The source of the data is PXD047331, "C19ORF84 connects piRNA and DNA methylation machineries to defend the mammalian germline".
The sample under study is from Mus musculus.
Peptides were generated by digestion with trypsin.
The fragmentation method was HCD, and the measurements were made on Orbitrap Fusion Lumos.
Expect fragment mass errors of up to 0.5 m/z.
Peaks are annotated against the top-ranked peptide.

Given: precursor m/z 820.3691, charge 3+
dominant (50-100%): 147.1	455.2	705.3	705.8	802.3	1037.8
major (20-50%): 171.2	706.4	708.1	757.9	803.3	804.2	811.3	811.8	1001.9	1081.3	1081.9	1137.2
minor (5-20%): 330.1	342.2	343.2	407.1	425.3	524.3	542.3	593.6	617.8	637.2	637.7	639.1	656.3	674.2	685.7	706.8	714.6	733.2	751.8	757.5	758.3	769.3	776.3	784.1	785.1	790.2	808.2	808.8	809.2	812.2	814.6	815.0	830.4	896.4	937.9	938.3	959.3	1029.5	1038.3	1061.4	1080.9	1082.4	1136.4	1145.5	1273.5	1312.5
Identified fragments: 171.2 is b2, 593.6 is b11++ or y10++, 637.2 is y11++ or b12++, 757.9 is y13++, 808.8 is y14++, 814.6 is p-H2O+++, 937.9 is y16++, 1001.9 is y17++, 1037.8 is y18++, 1081.3 is y19++, 1273.5 is y11 or b12
Best match: AVQSAEEETQLSC(+57.02)WGHEAAAER
P(correct): 90%
Elemental formula: C101H155N31O39S | Calculated monoisotopic mass: 2458.0819 Da | Error: +1.4 ppm | Explained intensity: 18% | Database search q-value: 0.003 | Protein match: DNA-dependent protein kinase catalytic subunit (Prkdc, P97313) | Precursor neutral mass: 2458.085 Da | Residues whose order the peaks leave open: A1-V2, Q10-R22